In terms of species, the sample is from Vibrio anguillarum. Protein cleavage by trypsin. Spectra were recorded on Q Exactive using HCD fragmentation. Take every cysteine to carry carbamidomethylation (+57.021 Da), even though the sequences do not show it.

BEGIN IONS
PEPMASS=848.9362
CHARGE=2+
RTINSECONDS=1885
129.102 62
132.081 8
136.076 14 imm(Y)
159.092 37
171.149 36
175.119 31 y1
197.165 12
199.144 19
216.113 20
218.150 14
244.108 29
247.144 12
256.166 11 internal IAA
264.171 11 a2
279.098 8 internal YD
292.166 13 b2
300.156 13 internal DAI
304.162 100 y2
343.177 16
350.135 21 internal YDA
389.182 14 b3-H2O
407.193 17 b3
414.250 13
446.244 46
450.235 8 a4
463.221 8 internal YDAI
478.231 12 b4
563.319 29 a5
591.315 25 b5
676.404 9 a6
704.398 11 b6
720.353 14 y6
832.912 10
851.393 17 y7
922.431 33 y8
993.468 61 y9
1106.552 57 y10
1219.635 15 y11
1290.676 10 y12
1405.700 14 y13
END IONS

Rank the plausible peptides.
KYDAIIAAMSITDER
Probability: 99%